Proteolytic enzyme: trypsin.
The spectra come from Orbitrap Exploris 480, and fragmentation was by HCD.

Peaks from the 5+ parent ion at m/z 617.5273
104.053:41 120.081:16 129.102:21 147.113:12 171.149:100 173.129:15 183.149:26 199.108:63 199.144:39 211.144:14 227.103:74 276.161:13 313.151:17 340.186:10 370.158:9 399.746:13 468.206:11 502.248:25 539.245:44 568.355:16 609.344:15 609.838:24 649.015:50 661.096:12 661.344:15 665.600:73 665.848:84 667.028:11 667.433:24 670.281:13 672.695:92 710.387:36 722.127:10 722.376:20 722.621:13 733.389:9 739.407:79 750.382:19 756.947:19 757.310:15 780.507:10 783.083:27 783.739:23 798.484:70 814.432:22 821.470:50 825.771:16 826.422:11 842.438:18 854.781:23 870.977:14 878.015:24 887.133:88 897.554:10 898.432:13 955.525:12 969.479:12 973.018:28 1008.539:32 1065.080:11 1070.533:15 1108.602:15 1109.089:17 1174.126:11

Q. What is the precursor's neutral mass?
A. M = (m/z − 1.00728) × 5 = 3082.600 Da.

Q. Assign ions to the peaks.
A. 147.113 y1 +K; 276.161 y2 +E; 502.248 y4 +PE; 750.382 y12++; 814.432 y13++ +K; 870.977 y14++ +L; 973.018 y16++ +GF; 649.015 y16+++; 1008.539 y17++ +A; 672.695 y17+++; 1065.080 y18++ +L; 710.387 y18+++; 1108.602 y19++ +S; 739.407 y19+++; 1174.126 y20++ +M; 783.083 y20+++; 825.771 y22+++ +GA; 854.781 y23+++ +S; 887.133 y24+++ +P; 199.144 b2 +VV; 129.102 y1-H2O; 171.149 a2; 199.108 int PE-CO; 227.103 int PE; 313.151 int PSGA; 468.206 int PEPSG; 539.245 int PEPSGA; 104.053 imm(M); 120.081 imm(F)

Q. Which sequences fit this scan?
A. VVPEPSGAMSLAGFLKQWNRGEVKPEEK
Reliability: 99%
Also possible: -